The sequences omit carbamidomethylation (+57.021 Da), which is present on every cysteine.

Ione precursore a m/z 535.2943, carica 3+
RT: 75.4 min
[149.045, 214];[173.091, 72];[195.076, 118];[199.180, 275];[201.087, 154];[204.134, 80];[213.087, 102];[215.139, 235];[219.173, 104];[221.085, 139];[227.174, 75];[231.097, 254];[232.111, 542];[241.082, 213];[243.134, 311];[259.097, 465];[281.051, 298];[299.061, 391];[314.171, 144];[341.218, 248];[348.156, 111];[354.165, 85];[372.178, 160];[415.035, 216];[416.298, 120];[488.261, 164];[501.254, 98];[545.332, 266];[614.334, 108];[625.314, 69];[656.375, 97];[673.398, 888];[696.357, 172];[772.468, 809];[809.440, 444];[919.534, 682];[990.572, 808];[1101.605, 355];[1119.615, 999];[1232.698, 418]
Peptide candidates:
1) EEIIEAFVQELRK - 99%
Calculated mass: 1602.8617 Da
Backbone bonds with an ion: 7 of 12
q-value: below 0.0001
Protein match: Vasodilator-stimulated phosphoprotein (VASP, P50552)
Position in protein: 364-376
Neutral mass: 1602.861 Da
Explained peaks:
ion	m/z
EA-CO internal	173.091
II-CO internal	199.180
EA internal	201.087
EI-CO internal	215.139
II internal	227.174
a(2)	231.097
b(2)-H2O	241.082
EI internal	243.134
IEA internal	314.171
EAF internal	348.156
b(3)-H2O	354.165
b(3)	372.178
y(3)	416.298
y(5)-NH3	656.375
y(5)	673.398
y(6)	772.468
y(7)	919.534
y(8)	990.572
y(9)-H2O	1101.605
y(9)	1119.615
y(10)	1232.698

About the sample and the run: Material from Homo sapiens was analysed. Sample conditions: material: laser-microdissected glomeruli (FFPE kidney biopsy); clinical group: C3 glomerulonephritis. Proteolysis: trypsin.